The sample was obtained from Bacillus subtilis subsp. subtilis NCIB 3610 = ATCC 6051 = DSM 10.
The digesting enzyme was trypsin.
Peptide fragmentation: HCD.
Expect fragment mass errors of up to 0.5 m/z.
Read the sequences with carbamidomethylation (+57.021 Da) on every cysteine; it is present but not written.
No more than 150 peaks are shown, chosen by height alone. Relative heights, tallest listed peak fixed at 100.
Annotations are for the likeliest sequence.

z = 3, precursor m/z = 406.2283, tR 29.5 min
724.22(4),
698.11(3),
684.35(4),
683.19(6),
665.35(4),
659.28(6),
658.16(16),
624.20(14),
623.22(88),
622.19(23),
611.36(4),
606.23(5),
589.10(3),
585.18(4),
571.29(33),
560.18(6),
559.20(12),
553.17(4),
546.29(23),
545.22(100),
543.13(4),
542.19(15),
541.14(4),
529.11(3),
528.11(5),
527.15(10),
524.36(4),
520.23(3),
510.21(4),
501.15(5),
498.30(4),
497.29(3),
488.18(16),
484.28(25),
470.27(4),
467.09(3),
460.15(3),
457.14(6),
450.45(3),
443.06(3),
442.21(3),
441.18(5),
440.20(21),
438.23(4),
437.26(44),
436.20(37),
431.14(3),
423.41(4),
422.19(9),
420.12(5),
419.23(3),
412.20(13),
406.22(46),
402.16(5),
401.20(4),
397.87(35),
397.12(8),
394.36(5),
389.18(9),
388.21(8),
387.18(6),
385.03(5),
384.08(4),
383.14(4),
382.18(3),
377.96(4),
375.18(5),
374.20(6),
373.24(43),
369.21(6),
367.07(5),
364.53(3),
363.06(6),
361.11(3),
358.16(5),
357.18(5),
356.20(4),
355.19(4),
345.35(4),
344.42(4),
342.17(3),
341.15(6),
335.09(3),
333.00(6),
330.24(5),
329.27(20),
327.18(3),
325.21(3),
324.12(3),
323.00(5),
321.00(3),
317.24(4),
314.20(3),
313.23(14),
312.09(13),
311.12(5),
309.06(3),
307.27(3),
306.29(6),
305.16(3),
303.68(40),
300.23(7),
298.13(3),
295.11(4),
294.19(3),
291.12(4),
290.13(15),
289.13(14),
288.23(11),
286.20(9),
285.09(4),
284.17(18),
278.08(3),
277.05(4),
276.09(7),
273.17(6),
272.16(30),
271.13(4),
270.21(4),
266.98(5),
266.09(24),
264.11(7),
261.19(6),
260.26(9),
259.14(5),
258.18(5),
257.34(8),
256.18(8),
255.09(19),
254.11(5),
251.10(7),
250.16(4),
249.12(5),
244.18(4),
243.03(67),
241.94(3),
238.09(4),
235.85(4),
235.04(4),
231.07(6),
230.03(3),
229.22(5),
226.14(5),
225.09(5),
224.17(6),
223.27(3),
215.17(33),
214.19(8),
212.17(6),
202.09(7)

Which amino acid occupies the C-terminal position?
That is arginine (R).

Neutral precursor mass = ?
1215.663 Da, obtained as 3 × (m/z − 1.00728).

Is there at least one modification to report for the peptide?
Modifications to report: none.

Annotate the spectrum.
{"272.16": "y2 +PR", "488.18": "y4 +DT", "545.22": "y5 +G", "559.20": "b5", "255.09": "y2-17", "373.24": "y3 or b3", "546.29": "y5 M+1", "560.18": "b5 M+1"}

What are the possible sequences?
1. FKPSVLGDTPR, probability 99%

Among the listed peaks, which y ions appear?
y2, y4 and y5.

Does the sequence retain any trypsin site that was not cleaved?
Zero.